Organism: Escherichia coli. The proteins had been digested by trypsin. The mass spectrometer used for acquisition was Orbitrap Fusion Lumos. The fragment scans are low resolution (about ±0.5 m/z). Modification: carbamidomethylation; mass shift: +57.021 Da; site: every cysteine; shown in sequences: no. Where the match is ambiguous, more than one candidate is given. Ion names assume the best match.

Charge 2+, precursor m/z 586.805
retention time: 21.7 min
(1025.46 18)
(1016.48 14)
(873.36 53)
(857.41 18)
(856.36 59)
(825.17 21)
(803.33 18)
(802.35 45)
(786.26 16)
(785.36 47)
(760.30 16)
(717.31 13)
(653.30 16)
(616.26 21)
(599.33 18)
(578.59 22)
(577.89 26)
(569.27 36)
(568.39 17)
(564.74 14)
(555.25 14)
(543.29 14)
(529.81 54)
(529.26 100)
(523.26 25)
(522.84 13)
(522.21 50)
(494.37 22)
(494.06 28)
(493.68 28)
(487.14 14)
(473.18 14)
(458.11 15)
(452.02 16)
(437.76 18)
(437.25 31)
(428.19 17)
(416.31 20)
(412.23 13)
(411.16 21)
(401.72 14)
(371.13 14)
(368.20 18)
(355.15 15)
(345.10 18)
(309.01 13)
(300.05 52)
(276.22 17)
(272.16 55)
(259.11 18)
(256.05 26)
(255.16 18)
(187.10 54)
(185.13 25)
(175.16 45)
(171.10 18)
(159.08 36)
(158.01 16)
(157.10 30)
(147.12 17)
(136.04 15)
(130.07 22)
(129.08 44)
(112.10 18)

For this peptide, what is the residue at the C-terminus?
Residue: arginine (R).

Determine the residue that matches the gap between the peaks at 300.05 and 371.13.
That is a gap of 71.08, so it matches alanine (A) (residue mass 71.04).

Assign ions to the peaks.
y1 +R (175.16) | y4 +TRP (529.26) | y5 +S (616.26) | y7 +GE (802.35) | y7++ (401.72) | y8 +A (873.36) | y8++ (437.25) | b2 +DA (187.10) | b3 +L (300.05) | b4 +A (371.13) | y1-H2O (157.10) | y2-NH3 (255.16) | y5-NH3 (599.33) | a2 (159.08) | y2 or a3 (272.16) | y3 or b5 (428.19) | p-H2O++ (577.89) | y7 13C (803.33)

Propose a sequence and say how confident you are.
DALAGESTRPR
Confidence: confident